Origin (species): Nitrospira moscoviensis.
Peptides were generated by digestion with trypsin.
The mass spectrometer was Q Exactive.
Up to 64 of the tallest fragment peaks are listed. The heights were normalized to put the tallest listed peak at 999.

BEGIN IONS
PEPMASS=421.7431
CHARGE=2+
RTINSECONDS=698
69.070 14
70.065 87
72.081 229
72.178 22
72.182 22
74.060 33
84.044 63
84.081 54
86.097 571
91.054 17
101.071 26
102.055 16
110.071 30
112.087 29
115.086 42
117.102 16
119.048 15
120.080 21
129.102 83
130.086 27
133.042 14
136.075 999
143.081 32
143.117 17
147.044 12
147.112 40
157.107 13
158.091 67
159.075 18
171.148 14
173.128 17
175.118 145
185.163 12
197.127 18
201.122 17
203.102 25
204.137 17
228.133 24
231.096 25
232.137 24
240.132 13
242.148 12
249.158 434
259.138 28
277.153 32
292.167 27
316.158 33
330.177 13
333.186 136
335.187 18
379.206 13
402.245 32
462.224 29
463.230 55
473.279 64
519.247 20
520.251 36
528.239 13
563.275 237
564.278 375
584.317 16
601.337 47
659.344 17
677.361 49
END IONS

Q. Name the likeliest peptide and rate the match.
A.
- AAVQAAVGR	firm

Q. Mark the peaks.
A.
imm(V)	72.081
imm(Q-NH3)	84.044
imm(Q)	101.071
imm(R-NH3)	112.087
a2	115.086
b2	143.081
y1-H2O	157.107
y1-NH3	158.091
y1	175.118
y2	232.137
b3	242.148
y4	402.245
y5	473.279
y6-NH3	584.317
y6	601.337

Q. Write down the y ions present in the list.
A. y1, y2, y4, y5 and y6.